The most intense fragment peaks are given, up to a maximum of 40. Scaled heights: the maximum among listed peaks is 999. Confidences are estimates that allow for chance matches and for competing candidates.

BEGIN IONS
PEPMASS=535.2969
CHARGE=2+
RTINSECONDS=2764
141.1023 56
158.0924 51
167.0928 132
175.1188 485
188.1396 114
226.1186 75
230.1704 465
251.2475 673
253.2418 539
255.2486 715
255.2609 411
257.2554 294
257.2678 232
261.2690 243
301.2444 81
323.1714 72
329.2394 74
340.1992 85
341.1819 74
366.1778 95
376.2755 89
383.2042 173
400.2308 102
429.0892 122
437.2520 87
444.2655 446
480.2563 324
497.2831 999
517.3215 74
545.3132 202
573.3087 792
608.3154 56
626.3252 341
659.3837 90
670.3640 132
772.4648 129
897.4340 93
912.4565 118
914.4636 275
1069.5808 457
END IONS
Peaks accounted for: [(175.1188, "y1 +R"), (400.2308, "y3 +PQ"), (497.2831, "y4 +P"), (626.3252, "y5 +E"), (329.2394, "b1 +(+229.16)-V"), (444.2655, "b2 +D"), (573.3087, "b3 +E"), (670.3640, "b4 +P"), (158.0924, "y1-17"), (383.2042, "y3-17"), (480.2563, "y4-17"), (608.3154, "y5-18"), (301.2444, "a1"), (545.3132, "a3"), (1069.5808, "p"), (226.1186, "internal PQ"), (323.1714, "internal PPQ"), (230.1704, "intact tag")]
Leading candidate: (+229.16)-VDEPPQR
Probability correct: 0.99
Modified residues: a TMT 6/10/11-plex tag on the N-terminus
Calculated monoisotopic mass: 1068.5767 Da
Mass error: +2.4 ppm
Explained intensity: 53%
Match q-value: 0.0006
Organism: Cyprinodon variegatus
Precursor neutral mass: 1068.579 Da

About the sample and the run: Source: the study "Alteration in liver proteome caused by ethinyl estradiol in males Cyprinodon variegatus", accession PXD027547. The sample analysed here came from Cyprinodon variegatus. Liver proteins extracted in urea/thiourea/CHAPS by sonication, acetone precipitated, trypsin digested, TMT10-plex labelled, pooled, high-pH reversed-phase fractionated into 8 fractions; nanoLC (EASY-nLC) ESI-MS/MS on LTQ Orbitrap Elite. Conditions of this sample: run type: fraction series; material: liver; sex: male; TMT mix: 5 ethinyl estradiol 100 ng/L pools and 5 solvent control (DMSO) pools; time: 7 days exposure. The sample was digested using trypsin. Data acquired on LTQ Orbitrap Elite.